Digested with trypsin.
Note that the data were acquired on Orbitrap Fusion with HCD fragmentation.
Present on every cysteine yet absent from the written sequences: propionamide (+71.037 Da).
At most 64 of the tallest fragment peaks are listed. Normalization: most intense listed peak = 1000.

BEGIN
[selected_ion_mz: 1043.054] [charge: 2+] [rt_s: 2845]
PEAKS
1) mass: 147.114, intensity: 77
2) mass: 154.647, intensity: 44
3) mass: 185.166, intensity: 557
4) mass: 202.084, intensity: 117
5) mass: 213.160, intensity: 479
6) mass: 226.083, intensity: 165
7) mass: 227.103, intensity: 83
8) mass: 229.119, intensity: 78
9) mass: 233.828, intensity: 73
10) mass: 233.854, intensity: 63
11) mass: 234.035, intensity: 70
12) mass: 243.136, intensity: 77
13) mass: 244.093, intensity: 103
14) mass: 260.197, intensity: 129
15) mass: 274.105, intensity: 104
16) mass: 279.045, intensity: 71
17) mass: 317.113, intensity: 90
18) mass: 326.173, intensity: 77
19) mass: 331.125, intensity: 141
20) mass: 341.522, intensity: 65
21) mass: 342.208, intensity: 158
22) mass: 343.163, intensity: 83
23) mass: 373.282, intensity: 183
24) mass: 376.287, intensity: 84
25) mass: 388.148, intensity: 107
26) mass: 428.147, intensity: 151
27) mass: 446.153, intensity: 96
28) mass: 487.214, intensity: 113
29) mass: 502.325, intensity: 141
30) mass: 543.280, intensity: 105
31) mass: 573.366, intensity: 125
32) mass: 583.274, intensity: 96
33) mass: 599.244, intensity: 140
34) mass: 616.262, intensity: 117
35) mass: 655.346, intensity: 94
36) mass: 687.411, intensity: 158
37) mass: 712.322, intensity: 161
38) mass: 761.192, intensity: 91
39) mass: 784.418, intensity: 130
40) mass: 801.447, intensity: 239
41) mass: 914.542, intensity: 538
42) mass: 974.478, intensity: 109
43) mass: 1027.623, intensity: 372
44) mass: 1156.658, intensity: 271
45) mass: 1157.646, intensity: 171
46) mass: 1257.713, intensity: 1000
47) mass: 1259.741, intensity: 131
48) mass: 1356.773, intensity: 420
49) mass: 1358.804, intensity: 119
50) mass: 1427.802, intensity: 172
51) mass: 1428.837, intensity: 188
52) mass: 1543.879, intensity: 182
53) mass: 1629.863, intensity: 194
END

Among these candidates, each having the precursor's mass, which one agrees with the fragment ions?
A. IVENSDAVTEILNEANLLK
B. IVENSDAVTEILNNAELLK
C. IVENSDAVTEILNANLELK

IVENSDAVTEILNNAELLK, option B. Totals of matched b and y ions: 15 for A, 17 for B and 15 for C.

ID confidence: 0.90
Explained peaks: 147.114 [y1], 260.197 [y2], 373.282 [y3], 502.325 [y4], 573.366 [y5], 687.411 [y6], 801.447 [y7], 914.542 [y8], 1027.623 [y9], 1156.658 [y10], 1257.713 [y11], 1356.773 [y12], 1427.802 [y13], 1629.863 [y15], 213.160 [b2], 342.208 [b3], 543.280 [b5], 784.418 [y7-NH3], 712.322 [b7-NH3], 185.166 [a2], 202.084 [NS internal], 226.083 [EN-H2O internal], 229.119 [VE internal], 243.136 [EI internal], 244.093 [EN internal], 274.105 [SDA internal], 317.113 [NSD internal], 331.125 [ENS internal], 343.163 [VEN internal], 388.148 [NSDA internal], 446.153 [ENSD internal]